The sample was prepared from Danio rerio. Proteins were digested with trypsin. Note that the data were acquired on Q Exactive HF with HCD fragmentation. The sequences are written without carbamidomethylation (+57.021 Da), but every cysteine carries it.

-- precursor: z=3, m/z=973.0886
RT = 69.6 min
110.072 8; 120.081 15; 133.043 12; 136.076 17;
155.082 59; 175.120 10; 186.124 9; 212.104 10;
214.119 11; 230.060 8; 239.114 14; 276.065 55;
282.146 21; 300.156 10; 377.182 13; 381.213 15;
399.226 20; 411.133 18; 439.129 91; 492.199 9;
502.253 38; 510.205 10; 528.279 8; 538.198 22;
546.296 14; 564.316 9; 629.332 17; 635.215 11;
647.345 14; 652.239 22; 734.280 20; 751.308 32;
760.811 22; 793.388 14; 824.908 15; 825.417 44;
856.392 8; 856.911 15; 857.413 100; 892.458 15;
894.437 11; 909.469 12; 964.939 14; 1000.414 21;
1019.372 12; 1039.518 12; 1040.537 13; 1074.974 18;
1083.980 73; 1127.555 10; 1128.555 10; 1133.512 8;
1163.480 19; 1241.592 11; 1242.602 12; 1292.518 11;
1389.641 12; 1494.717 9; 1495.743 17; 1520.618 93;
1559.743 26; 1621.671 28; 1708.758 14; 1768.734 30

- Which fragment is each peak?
  110.072: H immonium
120.081: F immonium
133.043: a1
136.076: Y immonium
186.124: internal VN-28
214.119: internal VN
276.065: b2
282.146: internal PTT-18
300.156: internal PTT
377.182: internal YVN
399.226: internal VPTT
411.133: a3
439.129: b3
492.199: y9-17^2
502.253: y4
510.205: a4
538.198: b4
546.296: internal PTTVF
635.215: b5-17
647.345: internal PTTVFT
652.239: b5
734.280: b6-17
751.308: b6
760.811: y13^2
1000.414: y9
1074.974: y19-18^2
1083.980: y19^2
1133.512: y20^2
1163.480: y10
1292.518: y11
1520.618: y13
1621.671: y14
1768.734: y15

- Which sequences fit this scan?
  CDYVNVPTTVFTPMEYGSCGHPEEK
Confidence: 99%
Alternative assignments: none

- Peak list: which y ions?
  y4, y9, y10, y11, y13, y14, y15, y19 and y20.

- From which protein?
  thioredoxin-disulfide reductase (NADPH) (txnrd3, A0A8M1PCD1), residues 468 to 492.

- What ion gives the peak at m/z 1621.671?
  At m/z 1621.671 the ion is y14, which denotes the last 14 residues (TPMEYGSCGHPEEK), charge 1+.

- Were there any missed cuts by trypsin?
  No, none.